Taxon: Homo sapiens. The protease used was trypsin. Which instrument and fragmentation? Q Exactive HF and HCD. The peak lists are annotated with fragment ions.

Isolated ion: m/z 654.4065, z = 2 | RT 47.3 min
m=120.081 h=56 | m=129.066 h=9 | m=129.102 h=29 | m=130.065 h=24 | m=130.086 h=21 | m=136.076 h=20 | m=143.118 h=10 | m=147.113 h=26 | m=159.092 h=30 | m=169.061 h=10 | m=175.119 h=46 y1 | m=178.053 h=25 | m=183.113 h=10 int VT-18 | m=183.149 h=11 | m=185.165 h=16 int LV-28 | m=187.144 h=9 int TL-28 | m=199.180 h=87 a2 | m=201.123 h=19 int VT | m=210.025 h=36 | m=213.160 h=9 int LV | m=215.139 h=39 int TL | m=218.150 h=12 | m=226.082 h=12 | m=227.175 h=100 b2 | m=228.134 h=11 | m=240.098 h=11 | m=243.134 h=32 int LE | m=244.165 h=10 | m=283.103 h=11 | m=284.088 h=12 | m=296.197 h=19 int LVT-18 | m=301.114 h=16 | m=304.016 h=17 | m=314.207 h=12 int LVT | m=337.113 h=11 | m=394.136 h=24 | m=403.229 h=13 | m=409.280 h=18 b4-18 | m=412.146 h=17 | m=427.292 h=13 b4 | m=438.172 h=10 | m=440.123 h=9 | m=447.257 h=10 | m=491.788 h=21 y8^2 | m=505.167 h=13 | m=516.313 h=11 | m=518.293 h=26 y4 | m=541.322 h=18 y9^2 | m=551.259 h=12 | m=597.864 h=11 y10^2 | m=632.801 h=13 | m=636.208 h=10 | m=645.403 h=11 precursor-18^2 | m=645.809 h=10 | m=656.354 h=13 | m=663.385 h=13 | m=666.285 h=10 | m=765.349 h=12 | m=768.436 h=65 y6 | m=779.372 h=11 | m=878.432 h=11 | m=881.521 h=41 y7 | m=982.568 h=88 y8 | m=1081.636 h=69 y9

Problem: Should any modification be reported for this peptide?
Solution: No, there is none to report.

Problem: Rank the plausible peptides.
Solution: ILVTLLHTLER (99%)

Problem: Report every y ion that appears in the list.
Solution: y1, y4, y6, y7, y8, y9 and y10.

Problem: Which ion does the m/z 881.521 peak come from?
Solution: The signal at m/z 881.521 is annotated y7: the last 7 residues (LLHTLER), charge 1+.

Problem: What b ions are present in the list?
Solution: b2 and b4.

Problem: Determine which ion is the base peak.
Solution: It is b2 at m/z 227.175: the first 2 residues (IL), charge 1+.